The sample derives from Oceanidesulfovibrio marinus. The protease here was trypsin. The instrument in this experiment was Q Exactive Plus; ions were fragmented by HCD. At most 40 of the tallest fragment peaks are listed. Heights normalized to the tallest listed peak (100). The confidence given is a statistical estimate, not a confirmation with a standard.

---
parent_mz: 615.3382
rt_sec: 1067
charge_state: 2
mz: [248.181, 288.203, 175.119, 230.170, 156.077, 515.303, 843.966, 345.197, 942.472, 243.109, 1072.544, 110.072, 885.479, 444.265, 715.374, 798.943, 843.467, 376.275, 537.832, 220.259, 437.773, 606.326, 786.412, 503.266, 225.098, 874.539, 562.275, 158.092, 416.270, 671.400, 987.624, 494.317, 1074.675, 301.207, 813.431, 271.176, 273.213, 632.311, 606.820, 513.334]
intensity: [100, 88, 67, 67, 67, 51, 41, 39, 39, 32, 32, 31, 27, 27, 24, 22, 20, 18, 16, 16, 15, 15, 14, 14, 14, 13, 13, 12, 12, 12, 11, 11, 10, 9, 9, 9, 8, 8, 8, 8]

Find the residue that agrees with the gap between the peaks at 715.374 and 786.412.
The two peaks differ by 71.038; this matches alanine (A), residue mass 71.037.

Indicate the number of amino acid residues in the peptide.
Residues: 9.

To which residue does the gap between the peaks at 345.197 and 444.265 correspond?
Here the gap is 99.068, a match for valine (V) with its residue mass of 99.068.

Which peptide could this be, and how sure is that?
[+229.1629]-DVAPSNELR
Posterior probability: 0.99

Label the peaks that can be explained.
y1-NH3 = 158.092, y1 = 175.119, tag ion = 230.170, y2-NH3 = 271.176, y2 = 288.203, b1 = 345.197, a2 = 416.270, b2 = 444.265, b3 = 515.303, parent-NH3++ = 606.820, y6 = 715.374, y7 = 786.412, b6 = 813.431, y8 = 885.479, b7 = 942.472

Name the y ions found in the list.
y1, y2, y6, y7 and y8.

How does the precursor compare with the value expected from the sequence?
Compared with the calculated m/z (615.3380), the error amounts to +0.3 ppm.

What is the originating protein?
DUF488 domain-containing protein (E8L03_08595, A0ABX6NEE9), residues 44 to 52; the same sequence is also encoded elsewhere (other genes: 1).